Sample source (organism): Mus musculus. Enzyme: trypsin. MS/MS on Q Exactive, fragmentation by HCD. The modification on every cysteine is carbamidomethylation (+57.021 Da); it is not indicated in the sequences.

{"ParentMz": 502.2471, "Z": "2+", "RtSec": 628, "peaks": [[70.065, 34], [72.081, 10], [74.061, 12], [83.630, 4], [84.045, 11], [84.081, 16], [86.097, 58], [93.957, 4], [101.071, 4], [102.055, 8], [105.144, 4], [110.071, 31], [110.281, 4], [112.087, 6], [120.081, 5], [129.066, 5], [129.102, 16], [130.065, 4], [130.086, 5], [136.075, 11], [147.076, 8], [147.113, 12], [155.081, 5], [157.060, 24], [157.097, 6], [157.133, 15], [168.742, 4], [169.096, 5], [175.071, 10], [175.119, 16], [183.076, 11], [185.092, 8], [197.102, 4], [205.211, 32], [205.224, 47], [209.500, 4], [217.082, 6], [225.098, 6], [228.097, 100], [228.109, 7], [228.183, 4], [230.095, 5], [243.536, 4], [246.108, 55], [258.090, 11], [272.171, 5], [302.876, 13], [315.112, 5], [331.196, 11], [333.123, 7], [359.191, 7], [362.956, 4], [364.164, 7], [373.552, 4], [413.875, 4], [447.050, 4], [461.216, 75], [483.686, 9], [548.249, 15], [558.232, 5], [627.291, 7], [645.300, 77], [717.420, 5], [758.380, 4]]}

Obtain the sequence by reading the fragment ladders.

In neutral form, the 2+ precursor at m/z 502.2471 has a mass of 1002.480 Da.

The y series is read from the C-terminus and starts from water plus a proton (19.018):
y1 147.113: +128.095 = K
y3 364.164: +217.051 = a gap (could be C(+57.02) + G, in either order)
y4 461.216: +97.052 = P
y5 548.249: +87.033 = S
y6 645.300: +97.051 = P
y7 758.380: +113.080 = L/I
MH+ minus the last y ion: 245.11 = a gap, not read here

Reading from the N-terminal end, the b series starts at a proton (1.007):
b2 175.071: +174.064 = possibly S + S
b3 246.108: +71.037 = A
b4 359.191: +113.083 = L/I

So far the sequence reads {174.064}ALPSP{217.051}K, with masses in place of the unread parts. Any L could be I.

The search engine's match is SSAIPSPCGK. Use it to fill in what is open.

174.064: SS, 174.064 by calculation
217.051: C[+57.0215]G, 217.052 by calculation
Whole peptide: calculated 1002.480 Da, measured 1002.480.

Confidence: confident
Matched peaks: 147.113: y1; 364.164: y3; 461.216: y4; 548.249: y5; 645.300: y6; 758.380: y7; 175.071: b2; 246.108: b3; 359.191: b4; 129.102: y1-H2O; 130.086: y1-NH3; 627.291: y6-H2O; 157.060: b2-H2O; 228.097: b3-H2O; 147.076: a2; 331.196: a4; 157.097: PS-CO internal; 185.092: PS internal; 230.095: PC-CO internal; 258.090: PC internal; 315.112: PCG internal; 70.065: imm(P); 84.081: imm(K-NH3); 86.097: imm(L/I)